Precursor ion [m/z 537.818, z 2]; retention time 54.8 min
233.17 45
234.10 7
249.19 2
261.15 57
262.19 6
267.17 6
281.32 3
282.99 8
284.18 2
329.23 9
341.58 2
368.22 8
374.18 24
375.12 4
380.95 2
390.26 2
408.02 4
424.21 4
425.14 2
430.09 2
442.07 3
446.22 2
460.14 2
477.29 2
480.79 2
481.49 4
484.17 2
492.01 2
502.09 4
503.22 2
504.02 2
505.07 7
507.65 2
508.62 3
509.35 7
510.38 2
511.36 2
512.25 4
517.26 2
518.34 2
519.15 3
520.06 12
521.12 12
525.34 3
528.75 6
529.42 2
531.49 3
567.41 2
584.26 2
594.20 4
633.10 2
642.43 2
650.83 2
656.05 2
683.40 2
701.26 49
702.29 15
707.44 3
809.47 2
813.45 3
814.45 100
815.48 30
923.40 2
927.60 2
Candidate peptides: {"FLLYGLTGGK[Label:13C(6)]": "99%"}
Chemical formula: C46[13C]6H81N11O13
Intensity explained: 69%
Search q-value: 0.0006
Measured neutral mass: 1073.621 Da
Fragment assignments:
267.17: y3
368.22: y4
701.26: y7
814.45: y8
927.60: y9
261.15: b2
374.18: b3
707.44: b6
249.19: y3-H2O
233.17: a2
509.35: a4
528.75: parent-H2O^2
375.12: b3 M+1
702.29: y7 M+1
815.48: y8 M+1

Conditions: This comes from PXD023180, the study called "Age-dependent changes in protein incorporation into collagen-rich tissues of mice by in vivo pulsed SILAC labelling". Sample organism: Mus musculus. Digestion was done with trypsin. The fragments were produced by CID. The fragment scans are low resolution (about ±0.5 m/z).